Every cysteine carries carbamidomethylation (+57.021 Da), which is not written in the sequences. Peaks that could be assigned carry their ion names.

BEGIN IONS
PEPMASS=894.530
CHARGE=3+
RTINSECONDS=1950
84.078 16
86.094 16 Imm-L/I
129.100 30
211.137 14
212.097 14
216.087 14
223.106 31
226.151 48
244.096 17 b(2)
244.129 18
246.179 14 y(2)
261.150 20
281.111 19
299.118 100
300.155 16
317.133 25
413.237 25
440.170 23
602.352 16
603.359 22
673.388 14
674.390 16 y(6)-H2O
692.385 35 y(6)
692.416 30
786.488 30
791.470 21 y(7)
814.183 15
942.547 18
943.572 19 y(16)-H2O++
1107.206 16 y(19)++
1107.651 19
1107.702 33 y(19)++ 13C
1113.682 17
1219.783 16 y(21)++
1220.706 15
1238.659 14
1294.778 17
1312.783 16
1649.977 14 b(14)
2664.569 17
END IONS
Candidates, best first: {"NEPKPLVFNIIRDIIKVPSVYVK": 0.90}
PTMs: none; Elemental formula: C127H209N31O32; Monoisotopic mass: 2680.5680 Da; Explained intensity: 24%; Bonds covered: 6 of 22; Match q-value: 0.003; Observed mass: 2680.568 Da

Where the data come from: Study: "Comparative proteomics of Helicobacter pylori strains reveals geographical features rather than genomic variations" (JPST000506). The sample: organism: Helicobacter pylori. Protein digestion was performed with trypsin.